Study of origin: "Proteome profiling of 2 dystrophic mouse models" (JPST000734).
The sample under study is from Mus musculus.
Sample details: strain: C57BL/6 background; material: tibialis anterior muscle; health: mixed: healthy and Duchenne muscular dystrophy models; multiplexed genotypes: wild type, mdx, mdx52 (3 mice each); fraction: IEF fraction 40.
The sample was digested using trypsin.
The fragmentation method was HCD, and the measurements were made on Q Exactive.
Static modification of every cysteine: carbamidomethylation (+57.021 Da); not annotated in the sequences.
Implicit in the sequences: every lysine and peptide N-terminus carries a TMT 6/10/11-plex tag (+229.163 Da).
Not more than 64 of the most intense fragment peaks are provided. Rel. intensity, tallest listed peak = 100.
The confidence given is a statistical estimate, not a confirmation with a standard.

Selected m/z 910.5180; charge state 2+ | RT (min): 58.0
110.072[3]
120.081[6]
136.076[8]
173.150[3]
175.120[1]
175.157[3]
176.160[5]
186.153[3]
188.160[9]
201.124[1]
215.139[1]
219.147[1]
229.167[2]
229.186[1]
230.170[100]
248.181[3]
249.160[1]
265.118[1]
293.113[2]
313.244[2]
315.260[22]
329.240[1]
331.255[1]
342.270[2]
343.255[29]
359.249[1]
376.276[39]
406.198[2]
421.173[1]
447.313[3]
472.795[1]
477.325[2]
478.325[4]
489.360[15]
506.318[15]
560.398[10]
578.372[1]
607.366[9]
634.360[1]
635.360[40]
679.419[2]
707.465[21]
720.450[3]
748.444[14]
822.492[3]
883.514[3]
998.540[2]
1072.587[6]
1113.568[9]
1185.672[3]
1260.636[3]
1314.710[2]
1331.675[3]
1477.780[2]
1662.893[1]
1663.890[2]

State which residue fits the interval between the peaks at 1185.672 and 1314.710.
gap=129.038; residue=glutamate (E); residue mass=129.043

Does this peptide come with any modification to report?
No.

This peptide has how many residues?
11 residues.

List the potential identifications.
- IYEIYSDFALK: 0.99

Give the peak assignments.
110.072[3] unknown
120.081[6] imm. F
136.076[8] imm. Y
173.150[3] unknown
175.120[1] unknown
175.157[3] unknown
176.160[5] unknown
186.153[3] unknown
188.160[9] unknown
201.124[1] unknown
215.139[1] unknown
219.147[1] unknown
229.167[2] unknown
229.186[1] unknown
230.170[100] whole tag
248.181[3] unknown
249.160[1] unknown
265.118[1] internal YE-CO
293.113[2] internal YE
313.244[2] unknown
315.260[22] a1
329.240[1] unknown
331.255[1] unknown
342.270[2] unknown
343.255[29] b1
359.249[1] y1-NH3
376.276[39] y1
406.198[2] internal YEI
421.173[1] internal SDFA
447.313[3] unknown
472.795[1] unknown
477.325[2] unknown
478.325[4] a2
489.360[15] y2
506.318[15] b2
560.398[10] y3
578.372[1] unknown
607.366[9] a3
634.360[1] unknown
635.360[40] b3
679.419[2] unknown
707.465[21] y4
720.450[3] a4
748.444[14] b4
822.492[3] y5
883.514[3] unknown
998.540[2] b6
1072.587[6] y7
1113.568[9] b7
1185.672[3] y8
1260.636[3] b8
1314.710[2] y9
1331.675[3] b9
1477.780[2] y10
1662.893[1] unknown
1663.890[2] unknown

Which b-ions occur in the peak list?
b1, b2, b3, b4, b6, b7, b8 and b9.

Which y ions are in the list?
y1, y2, y3, y4, y5, y7, y8, y9 and y10.

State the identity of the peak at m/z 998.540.
m/z 998.540 corresponds to b6, i.e. the first 6 residues (IYEIYS), charge 1+.